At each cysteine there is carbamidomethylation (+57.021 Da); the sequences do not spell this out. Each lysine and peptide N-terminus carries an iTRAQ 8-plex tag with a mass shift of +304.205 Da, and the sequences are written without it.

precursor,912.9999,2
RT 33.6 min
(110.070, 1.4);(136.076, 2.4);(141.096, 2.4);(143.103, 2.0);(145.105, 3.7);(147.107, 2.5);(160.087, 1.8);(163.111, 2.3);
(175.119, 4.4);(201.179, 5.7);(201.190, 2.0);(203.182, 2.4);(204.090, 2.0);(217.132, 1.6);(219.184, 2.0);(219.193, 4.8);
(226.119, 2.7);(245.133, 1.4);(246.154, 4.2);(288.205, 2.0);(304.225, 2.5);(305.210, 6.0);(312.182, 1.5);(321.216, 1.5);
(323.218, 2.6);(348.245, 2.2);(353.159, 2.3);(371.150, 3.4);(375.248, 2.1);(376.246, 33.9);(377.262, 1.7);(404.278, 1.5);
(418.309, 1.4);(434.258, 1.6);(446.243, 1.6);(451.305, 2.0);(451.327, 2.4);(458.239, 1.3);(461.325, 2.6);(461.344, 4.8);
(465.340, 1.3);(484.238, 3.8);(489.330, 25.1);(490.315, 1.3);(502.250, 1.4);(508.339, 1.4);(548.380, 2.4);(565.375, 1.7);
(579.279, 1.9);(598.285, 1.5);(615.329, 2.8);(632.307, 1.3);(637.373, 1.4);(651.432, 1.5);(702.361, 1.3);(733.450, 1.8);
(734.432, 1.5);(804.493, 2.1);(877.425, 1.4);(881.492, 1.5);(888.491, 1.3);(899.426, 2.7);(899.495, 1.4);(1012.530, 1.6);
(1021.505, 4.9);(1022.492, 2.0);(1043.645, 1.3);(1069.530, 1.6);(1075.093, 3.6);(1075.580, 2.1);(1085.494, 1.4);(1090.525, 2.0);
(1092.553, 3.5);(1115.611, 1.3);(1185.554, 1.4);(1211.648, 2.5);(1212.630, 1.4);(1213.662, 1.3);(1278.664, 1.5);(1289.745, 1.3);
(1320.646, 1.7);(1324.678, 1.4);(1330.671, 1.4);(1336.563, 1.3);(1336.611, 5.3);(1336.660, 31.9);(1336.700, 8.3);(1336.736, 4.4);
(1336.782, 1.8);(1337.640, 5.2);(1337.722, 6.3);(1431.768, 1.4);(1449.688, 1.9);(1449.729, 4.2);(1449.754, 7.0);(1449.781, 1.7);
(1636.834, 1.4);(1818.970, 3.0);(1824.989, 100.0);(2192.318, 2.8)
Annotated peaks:
* 175.119 = y(1)
* 246.154 = y(2)
* 305.210 = cleaved tag
* 376.246 = b(1)
* 446.243 = y(4)
* 461.344 = a(2)
* 489.330 = b(2)
* 502.250 = y(10)-H2O²⁺
* 733.450 = b(4)
* 804.493 = b(5)
* 1021.505 = y(10)
* 1092.553 = y(11)
* 1336.660 = y(13)
* 1449.754 = y(14)
* 1824.989 = parent
Candidates:
  ALPFASGFVGQAEAR [99%]
Chemical formula: C76[13C]7H129N22[15N]O23; Calculated mass: 1823.9837 Da; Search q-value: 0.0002; Neutral mass: 1823.985 Da; Residues whose order the peaks leave open: P3-F4, S6-Q11, A12-E13

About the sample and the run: The biological source of the sample is Arachis hypogaea. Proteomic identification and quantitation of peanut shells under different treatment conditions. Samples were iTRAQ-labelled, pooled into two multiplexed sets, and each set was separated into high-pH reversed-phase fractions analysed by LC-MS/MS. The sample: run type: fraction series; material: shell; extract: high-pH reversed-phase peptide fraction; itraq channels: mixed treatment conditions. The peptides result from digestion with trypsin. Instrument | TripleTOF 5600.